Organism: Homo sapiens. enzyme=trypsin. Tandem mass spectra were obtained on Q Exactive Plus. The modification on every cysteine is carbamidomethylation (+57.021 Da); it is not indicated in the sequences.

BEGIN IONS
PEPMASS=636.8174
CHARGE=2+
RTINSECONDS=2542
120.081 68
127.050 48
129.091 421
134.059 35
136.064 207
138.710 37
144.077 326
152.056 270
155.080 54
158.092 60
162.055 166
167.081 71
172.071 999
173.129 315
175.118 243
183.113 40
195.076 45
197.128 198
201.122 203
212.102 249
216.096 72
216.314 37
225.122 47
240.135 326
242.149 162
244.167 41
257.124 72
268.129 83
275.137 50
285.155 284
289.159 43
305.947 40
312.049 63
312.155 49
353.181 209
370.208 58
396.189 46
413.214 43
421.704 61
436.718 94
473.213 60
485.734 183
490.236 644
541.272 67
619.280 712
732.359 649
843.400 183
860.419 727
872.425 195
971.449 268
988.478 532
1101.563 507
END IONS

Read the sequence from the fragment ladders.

Precursor neutral mass is 1271.620 Da (m/z 636.8174, charge state 2+).

Stepping through the y ions from the C-terminus, beginning from water plus a proton (19.018):
y1 175.118: +156.100 = R
y2 289.159: +114.041 = N
y4 490.236: +201.077 = a gap consistent with N + S
y5 619.280: +129.044 = E
y6 732.359: +113.079 = L/I
y7 860.419: +128.060 = Q
y8 988.478: +128.059 = Q
y9 1101.563: +113.085 = L/I
Last y ion to whole peptide (MH+): 171.06 = a gap consistent with G + N

We read the b series from the N-terminus, starting from a proton (1.007):
b? 172.071: +171.064 = a gap consistent with G + N
b? 285.155: +113.084 = L/I
b? 413.214: +128.059 = Q
b? 541.272: +128.058 = Q

The steps fix {171.064}LQQLE{201.077}NR, where a mass stands for residues that they leave open. Each L may be isoleucine.

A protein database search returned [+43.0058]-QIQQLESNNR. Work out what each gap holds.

Gap 171.064 -> [+43.0058]-Q (171.064)
Gap 201.077 -> SN (201.075)
Calculated mass 1271.622 Da; observed 1271.620 Da.

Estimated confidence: 0.90
Marked peaks: a1 144.08, y1-NH3 158.09, b1 172.07, y1 175.12, int. IQ 242.15, int. QQ 257.12, b2-NH3 268.13, b2 285.16, y2 289.16, int. IQQ 370.21, b3-NH3 396.19, b3 413.21, y7-H2O^2+ 421.70, y4-NH3 473.21, y8-H2O^2+ 485.73, y4 490.24, b4 541.27, y5 619.28, y6 732.36, y7-NH3 843.40, y7 860.42, y8-NH3 971.45, y8 988.48, y9 1101.56